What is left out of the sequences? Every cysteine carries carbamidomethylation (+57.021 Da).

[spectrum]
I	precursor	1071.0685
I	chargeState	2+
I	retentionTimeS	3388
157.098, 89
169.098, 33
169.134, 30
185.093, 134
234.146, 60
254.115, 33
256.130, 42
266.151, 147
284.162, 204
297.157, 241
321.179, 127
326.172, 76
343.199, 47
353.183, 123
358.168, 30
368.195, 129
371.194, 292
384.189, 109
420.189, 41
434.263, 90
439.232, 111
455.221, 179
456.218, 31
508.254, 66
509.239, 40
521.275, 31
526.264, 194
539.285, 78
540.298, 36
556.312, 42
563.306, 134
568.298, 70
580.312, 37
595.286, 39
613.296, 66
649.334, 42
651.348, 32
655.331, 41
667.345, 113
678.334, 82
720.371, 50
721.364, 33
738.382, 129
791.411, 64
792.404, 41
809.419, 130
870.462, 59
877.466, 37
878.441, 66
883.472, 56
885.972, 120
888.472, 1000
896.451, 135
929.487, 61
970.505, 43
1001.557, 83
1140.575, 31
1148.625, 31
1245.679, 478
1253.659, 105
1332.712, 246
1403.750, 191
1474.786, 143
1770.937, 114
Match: SPVSPAQAASPFIPLDELSSK - 99%
Modified residues: none | Elemental formula: C96H153N23O32 | Monoisotopic mass: 2140.1052 Da | Error: +8.1 ppm | Explained intensity: 89% | Source protein: PPP2R1A-PPP2R2A-interacting phosphatase regulator 1 (PABIR1, Q96E09) | Position in protein: 267-287 | Measured neutral mass: 2140.122 Da | Order not fixed by the main ion series: S1-P2, P5-A6, S20-K21
Assigned peaks: a2 (157.098); PA internal (169.098); b2 (185.093); y2 (234.146); SPA internal (256.130); b3-18 (266.151); b3 (284.162); PAQ internal (297.157); y3 (321.179); PLD internal (326.172); a4 (343.199); b4-18 (353.183); PAQA internal (368.195); b4 (371.194); SPAQ internal (384.189); y4 (434.263); PAQAA internal (439.232); b6-18 (521.275); PAQAAS internal (526.264); b6 (539.285); y5 (563.306); PLDEL internal (568.298); PVSPAQ internal (580.312); b7-18 (649.334); PLDELS internal (655.331); b7 (667.345); y6 (678.334); b8-18 (720.371); b8 (738.382); y7 (791.411); b9 (809.419); y8-18 (870.462); y17-17^2 (877.466); b10-18 (878.441); y17^2 (885.972); y8 (888.472); b10 (896.451); y18^2 (929.487); y19-17^2 (970.505); y9 (1001.557); b12 (1140.575); y10 (1148.625); y11 (1245.679); b13 (1253.659); y12 (1332.712); y13 (1403.750); y14 (1474.786); y17 (1770.937)

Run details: This one is from Homo sapiens. MS2 fragmentation method: HCD.